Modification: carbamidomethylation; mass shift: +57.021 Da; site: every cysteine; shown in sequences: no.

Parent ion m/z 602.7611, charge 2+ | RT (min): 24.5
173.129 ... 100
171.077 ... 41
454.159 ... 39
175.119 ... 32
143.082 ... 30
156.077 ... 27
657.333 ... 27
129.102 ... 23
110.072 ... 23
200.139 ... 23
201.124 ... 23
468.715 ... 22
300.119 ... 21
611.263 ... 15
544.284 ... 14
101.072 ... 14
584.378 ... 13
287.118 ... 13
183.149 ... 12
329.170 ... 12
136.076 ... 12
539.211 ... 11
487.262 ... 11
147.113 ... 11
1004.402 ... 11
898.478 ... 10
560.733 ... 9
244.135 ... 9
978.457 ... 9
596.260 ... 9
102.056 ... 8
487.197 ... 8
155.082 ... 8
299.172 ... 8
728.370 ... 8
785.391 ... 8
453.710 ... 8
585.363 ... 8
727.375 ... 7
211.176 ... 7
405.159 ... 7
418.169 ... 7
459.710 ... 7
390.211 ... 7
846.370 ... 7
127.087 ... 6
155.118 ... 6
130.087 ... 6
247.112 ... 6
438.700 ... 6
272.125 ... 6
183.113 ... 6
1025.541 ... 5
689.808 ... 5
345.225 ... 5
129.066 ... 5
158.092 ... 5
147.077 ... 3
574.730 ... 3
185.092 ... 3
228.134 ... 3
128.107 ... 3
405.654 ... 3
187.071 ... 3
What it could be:
1) TVSSEDVAEMH - possible, 60%
Observed mass: 1203.508 Da
Assigned peaks:
173.129 ... 100 [a2]
171.077 ... 41 [unassigned]
454.159 ... 39 [unassigned]
175.119 ... 32 [unassigned]
143.082 ... 30 [unassigned]
156.077 ... 27 [y1]
657.333 ... 27 [unassigned]
129.102 ... 23 [unassigned]
110.072 ... 23 [imm(H)]
200.139 ... 23 [unassigned]
201.124 ... 23 [b2]
468.715 ... 22 [unassigned]
300.119 ... 21 [unassigned]
611.263 ... 15 [unassigned]
544.284 ... 14 [unassigned]
101.072 ... 14 [unassigned]
584.378 ... 13 [unassigned]
287.118 ... 13 [y2]
183.149 ... 12 [unassigned]
329.170 ... 12 [unassigned]
136.076 ... 12 [unassigned]
539.211 ... 11 [unassigned]
487.262 ... 11 [unassigned]
147.113 ... 11 [unassigned]
1004.402 ... 11 [y9]
898.478 ... 10 [unassigned]
560.733 ... 9 [unassigned]
244.135 ... 9 [unassigned]
978.457 ... 9 [unassigned]
596.260 ... 9 [unassigned]
102.056 ... 8 [imm(E)]
487.197 ... 8 [y4]
155.082 ... 8 [unassigned]
299.172 ... 8 [unassigned]
728.370 ... 8 [unassigned]
785.391 ... 8 [unassigned]
453.710 ... 8 [unassigned]
585.363 ... 8 [unassigned]
727.375 ... 7 [unassigned]
211.176 ... 7 [unassigned]
405.159 ... 7 [unassigned]
418.169 ... 7 [unassigned]
459.710 ... 7 [unassigned]
390.211 ... 7 [unassigned]
846.370 ... 7 [unassigned]
127.087 ... 6 [unassigned]
155.118 ... 6 [unassigned]
130.087 ... 6 [unassigned]
247.112 ... 6 [unassigned]
438.700 ... 6 [unassigned]
272.125 ... 6 [unassigned]
183.113 ... 6 [b2-H2O]
1025.541 ... 5 [unassigned]
689.808 ... 5 [unassigned]
345.225 ... 5 [unassigned]
129.066 ... 5 [unassigned]
158.092 ... 5 [unassigned]
147.077 ... 3 [unassigned]
574.730 ... 3 [unassigned]
185.092 ... 3 [unassigned]
228.134 ... 3 [unassigned]
128.107 ... 3 [unassigned]
405.654 ... 3 [unassigned]
187.071 ... 3 [unassigned]

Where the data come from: The sample analysed here came from Homo sapiens. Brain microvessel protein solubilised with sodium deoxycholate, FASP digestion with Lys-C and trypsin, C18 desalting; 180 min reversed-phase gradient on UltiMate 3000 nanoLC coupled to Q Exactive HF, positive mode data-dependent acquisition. Recorded for this sample: material: brain microvessels; extract: tryptic peptides (FASP). Enzymatic digestion was performed using trypsin. Recorded with HCD fragmentation (instrument: Q Exactive HF).